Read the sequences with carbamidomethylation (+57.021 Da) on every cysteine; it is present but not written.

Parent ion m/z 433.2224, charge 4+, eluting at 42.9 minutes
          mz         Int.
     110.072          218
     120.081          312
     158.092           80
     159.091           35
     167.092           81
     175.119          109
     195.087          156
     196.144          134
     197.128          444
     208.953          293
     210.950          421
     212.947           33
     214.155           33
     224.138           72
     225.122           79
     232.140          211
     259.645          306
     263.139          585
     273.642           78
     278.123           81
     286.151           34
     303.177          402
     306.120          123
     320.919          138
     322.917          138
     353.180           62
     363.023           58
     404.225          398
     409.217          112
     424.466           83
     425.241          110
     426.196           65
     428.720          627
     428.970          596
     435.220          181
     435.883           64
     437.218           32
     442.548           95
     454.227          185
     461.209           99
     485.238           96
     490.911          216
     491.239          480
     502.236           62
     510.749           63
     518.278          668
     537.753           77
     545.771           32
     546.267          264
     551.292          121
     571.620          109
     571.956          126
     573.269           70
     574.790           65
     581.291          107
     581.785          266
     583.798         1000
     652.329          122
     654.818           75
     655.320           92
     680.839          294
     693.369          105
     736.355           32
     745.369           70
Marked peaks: y10 2+ (583.798), y9 2+ (518.278), prec-H2O 4+ (428.720), prec-NH3 4+ (428.970), y3 (303.177), y4 (404.225), immonium F (120.081), y12 2+ (680.839), b10-NH3 2+ (581.785), immonium H (110.072), y2 (232.140), y12 3+ (454.227), y11 3+ (435.220), internal GH (195.087), y11 2+ (652.329), y5 (551.292), b4-H2O (409.217), y8 2+ (425.241), y1 (175.119), b10-H2O 2+ (581.291), y7 (693.369), b11-NH3 2+ (655.320), internal GH-CO (167.092), y1-NH3 (158.092), b2-NH3 (225.122), b5-H2O 2+ (273.642), b11-H2O 2+ (654.818), b2-H2O (224.138), y10-H2O 2+ (574.790), b8-NH3 2+ (510.749), b3-NH3 (353.180), immonium W (159.091), y3-NH3 (286.151), a2 (214.155), b9-H2O 2+ (545.771), y13-NH3 2+ (736.355)
Matches:
1. QLQGHMWRAAFTAGR (almost certain)
Calculated monoisotopic mass: 1728.8631 Da
Mass error: -1.5 ppm
Bond coverage: 11 of 14
Source protein: Enolase-phosphatase E1 (ENOPH1, Q9UHY7)
Protein's organism: Homo sapiens
Measured neutral mass: 1728.860 Da
Order not shown by the fragments: Q1-Q3

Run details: The material is from Homo sapiens. Enzyme: trypsin. Peptides were fragmented with HCD.